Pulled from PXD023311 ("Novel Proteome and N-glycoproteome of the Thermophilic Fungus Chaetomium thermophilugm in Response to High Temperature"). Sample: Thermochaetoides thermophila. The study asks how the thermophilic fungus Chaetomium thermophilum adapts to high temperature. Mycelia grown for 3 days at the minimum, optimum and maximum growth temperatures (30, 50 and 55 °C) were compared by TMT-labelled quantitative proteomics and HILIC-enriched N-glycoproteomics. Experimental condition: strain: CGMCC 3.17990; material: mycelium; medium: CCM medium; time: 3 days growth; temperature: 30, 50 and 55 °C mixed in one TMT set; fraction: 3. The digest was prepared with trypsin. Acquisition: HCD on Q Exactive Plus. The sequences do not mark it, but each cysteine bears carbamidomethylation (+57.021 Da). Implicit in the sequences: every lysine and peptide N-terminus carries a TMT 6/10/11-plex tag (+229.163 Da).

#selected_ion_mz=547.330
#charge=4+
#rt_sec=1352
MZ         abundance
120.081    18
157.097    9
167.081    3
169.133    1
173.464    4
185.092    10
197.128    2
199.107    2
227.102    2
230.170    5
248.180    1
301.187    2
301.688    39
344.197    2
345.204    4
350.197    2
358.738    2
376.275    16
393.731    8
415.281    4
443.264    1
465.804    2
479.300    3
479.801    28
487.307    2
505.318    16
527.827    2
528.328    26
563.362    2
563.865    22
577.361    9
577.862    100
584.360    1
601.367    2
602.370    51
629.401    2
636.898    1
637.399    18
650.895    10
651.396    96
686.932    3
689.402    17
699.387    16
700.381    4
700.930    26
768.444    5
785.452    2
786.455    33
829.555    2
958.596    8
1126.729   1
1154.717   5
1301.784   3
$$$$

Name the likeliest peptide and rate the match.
{"KEIEPVFVPSPEK": 0.99}

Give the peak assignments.
120.081 -> imm F, 157.097 -> internal PS-CO, 167.081 -> internal PS-H2O, 169.133 -> internal PV-CO, 185.092 -> internal PS, 197.128 -> internal PV, 199.107 -> internal EP-CO, 227.102 -> internal EP, 230.170 -> cleaved tag, 301.688 -> y3++, 344.197 -> internal PVF, 345.204 -> y4++, 358.738 -> b2++, 376.275 -> y1, 393.731 -> y5++, 415.281 -> b3++, 443.264 -> y6++, 479.801 -> b4++, 487.307 -> y2-H2O, 505.318 -> y2, 528.328 -> b5++, 577.862 -> b6++, 584.360 -> y3-H2O, 602.370 -> y3, 651.396 -> b7++, 689.402 -> y4, 700.930 -> b8++, 768.444 -> y5-H2O, 786.455 -> y5, 829.555 -> b3, 958.596 -> b4, 1126.729 -> a6, 1154.717 -> b6, 1301.784 -> b7

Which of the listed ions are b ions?
b2, b3, b4, b5, b6, b7 and b8.

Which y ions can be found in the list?
y1, y2, y3, y4, y5 and y6.